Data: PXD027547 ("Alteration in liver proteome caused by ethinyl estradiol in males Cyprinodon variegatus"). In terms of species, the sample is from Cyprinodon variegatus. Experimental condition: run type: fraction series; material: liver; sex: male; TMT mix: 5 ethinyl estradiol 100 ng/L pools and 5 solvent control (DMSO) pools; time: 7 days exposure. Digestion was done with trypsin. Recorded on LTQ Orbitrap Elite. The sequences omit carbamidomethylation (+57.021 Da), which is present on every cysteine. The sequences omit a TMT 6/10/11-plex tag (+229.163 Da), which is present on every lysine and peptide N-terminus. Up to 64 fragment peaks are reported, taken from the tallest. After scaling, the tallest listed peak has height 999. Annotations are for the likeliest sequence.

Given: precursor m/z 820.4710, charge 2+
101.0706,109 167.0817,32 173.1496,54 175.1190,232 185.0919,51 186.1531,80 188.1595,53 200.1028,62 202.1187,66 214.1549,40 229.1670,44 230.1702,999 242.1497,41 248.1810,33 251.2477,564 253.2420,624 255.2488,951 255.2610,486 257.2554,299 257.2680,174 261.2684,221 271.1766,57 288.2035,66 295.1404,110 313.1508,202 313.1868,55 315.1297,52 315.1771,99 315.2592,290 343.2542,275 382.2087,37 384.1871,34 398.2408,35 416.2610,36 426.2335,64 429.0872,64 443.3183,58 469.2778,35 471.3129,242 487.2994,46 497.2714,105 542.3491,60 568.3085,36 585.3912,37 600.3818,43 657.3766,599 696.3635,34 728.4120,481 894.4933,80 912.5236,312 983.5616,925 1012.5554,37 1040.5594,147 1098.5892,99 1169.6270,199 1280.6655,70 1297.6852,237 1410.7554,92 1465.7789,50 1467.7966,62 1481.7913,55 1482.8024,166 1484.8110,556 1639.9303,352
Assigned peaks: 230.1702: cleaved tag; 983.5616: y9; 657.3766: b4; 728.4120: b5; 1639.9303: precursor; 912.5236: y8; 315.2592: a1; 343.2542: b1; 471.3129: b2; 1297.6852: y12; 175.1190: y1; 313.1508: internal PSQ; 1169.6270: y11; 1040.5594: b8; 295.1404: internal PSQ-H2O; 101.0706: imm(Q); 497.2714: internal PSQLA; 1098.5892: y10; 894.4933: b7-H2O; 1280.6655: y12-NH3; 288.2035: y2; 426.2335: internal PSQL; 542.3491: b3; 443.3183: a2; 271.1766: y2-NH3; 313.1868: internal QLA; 315.1297: internal QAD; 487.2994: y4; 600.3818: y5; 1012.5554: a8; 416.2610: y3; 384.1871: internal APSQ
Best hit: LQADAPSQLAQIR, probability 0.99
Modified residues: only the fixed ones
Intensity explained: 56%
Source protein: Apolipoprotein A-Ib (A0A3Q2D4Y7)
Organism: Cyprinodon variegatus
Observed mass: 1638.927 Da
Termini: one end was not made by the enzyme
Order not shown by the fragments: P6-Q8